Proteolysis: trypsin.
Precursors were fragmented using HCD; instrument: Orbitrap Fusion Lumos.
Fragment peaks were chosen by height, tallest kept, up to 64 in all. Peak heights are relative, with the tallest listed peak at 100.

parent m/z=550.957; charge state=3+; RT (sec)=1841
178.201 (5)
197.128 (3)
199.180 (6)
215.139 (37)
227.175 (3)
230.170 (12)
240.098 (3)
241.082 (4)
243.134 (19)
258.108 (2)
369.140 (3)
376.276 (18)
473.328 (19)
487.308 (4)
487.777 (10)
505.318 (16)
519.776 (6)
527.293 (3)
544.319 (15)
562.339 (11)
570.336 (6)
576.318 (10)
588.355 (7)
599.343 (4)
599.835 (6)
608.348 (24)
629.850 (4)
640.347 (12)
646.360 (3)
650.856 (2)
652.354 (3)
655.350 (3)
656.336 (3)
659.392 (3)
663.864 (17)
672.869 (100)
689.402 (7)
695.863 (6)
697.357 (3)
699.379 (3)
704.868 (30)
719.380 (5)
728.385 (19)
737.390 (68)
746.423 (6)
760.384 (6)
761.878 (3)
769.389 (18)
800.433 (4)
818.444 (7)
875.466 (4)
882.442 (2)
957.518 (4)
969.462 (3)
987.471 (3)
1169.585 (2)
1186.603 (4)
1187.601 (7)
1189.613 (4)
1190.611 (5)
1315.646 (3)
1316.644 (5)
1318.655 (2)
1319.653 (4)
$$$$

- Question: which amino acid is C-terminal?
  Lysine, written K.

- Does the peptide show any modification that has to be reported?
  Yes. Mods: oxidation on M9 and a TMT 6/10/11-plex tag on K11.

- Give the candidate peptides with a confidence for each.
  LEEQLRETM[Oxidation]EK[TMT6plex]
Conf.: high, 99%

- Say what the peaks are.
  215.14,a2+
230.17,tag ion
243.13,b2+
376.28,y1+
487.31,y2-H2O+
487.78,y6-CH4SO++
505.32,y2+
519.78,y6++
527.29,int EQLR
544.32,y7-CH4SO++
576.32,y7++
588.36,y3-CH4SO+
608.35,y8-CH4SO++
640.35,y8++
652.35,y3+
672.87,y9-CH4SO++
689.40,y4-CH4SO+
695.86,y9-H2O++
704.87,y9++
737.39,y10-CH4SO++
760.38,y10-H2O++
769.39,y10++
818.44,y5-CH4SO+
882.44,y5+